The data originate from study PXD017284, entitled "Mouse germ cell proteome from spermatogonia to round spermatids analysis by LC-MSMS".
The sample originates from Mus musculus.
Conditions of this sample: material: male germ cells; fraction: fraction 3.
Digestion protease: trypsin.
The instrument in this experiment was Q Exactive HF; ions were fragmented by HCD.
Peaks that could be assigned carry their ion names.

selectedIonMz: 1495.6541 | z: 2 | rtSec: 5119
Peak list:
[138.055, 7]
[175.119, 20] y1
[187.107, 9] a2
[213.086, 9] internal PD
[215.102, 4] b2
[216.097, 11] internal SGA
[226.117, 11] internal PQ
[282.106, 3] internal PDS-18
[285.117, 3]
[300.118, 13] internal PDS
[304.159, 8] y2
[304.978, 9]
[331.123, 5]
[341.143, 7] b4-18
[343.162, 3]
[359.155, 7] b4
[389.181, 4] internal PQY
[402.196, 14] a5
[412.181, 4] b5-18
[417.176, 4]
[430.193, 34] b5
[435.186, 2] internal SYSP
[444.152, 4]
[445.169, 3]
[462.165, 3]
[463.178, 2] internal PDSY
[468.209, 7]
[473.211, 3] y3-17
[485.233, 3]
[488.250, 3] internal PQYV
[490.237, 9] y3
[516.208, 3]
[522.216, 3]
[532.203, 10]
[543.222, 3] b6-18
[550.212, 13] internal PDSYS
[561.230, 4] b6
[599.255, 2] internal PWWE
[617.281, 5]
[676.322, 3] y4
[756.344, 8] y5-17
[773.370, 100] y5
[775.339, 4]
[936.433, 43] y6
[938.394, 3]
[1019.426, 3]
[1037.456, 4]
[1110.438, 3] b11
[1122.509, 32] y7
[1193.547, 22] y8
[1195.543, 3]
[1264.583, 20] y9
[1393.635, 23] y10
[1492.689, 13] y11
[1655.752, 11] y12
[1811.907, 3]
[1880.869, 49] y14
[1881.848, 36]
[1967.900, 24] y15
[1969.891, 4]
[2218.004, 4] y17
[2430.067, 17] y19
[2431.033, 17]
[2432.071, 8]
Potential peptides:
1. DVSGAMPDSYSPQYVEAAWYPWWER (0.99)
Molecular formula: C139H184N32O41S | Theoretical neutral mass: 2989.3017 Da | Share of listed intensity explained: 79% | Backbone bonds with an ion: 19 of 24 | Protein: Valine--tRNA ligase (Vars1, Q9Z1Q9)